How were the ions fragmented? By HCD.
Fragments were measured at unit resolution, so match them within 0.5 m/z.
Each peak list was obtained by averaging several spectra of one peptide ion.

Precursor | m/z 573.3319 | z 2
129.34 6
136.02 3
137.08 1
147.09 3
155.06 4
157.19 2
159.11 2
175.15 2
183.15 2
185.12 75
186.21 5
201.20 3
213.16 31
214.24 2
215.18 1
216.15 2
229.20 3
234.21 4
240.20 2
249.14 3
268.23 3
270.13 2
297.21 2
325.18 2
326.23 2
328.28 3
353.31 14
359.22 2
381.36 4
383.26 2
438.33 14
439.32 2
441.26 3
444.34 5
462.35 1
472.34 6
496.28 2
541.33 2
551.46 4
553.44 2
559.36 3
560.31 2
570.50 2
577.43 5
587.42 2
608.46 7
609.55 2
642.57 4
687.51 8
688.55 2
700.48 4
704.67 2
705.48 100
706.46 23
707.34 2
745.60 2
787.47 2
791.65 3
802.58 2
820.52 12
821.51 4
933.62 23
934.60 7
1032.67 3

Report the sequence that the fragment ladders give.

The neutral mass calculated from the precursor m/z 573.3319 and charge 2+ is 1144.649 Da.

We read the y series from the C-terminus, starting from water plus a proton (19.018):
y1 147.09: +128.07 = K/Q
y2 234.21: +87.12 = S
y3 381.36: +147.15 = F
y4 438.33: +56.97 = G
y5 551.46: +113.13 = L/I
y6 608.46: +57.00 = G
y7 705.48: +97.02 = P
y8 820.52: +115.04 = D
y9 933.62: +113.10 = L/I
y10 1032.67: +99.05 = V
Last y ion to MH+: 112.99 = L/I

b ladder from the N-terminus, baseline proton = 1.007:
b2 213.16: +212.15 = maybe D + P, or L/I + V; order not shown
b3 326.23: +113.07 = L/I
b4 441.26: +115.03 = D

The peptide LVLDPGIGFSK is the match, with a theoretical mass of 1144.649 Da. Telling L from I or K from Q takes more than these masses.

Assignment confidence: high
Peak identities: 705.48: y7; 185.12: a2; 213.16: b2; 706.46: y7 isotope; 933.62: y9; 438.33: y4; 353.31: y7++; 820.52: y8; 687.51: y7-H2O; 608.46: y6; 934.60: y9 isotope; 577.43: b6-H2O; 551.46: y5; 234.21: y2; 381.36: y3; 821.51: y8 isotope; 147.09: y1; 441.26: b4; 1032.67: y10; 326.23: b3; 609.55: y6 isotope; 439.32: y4 isotope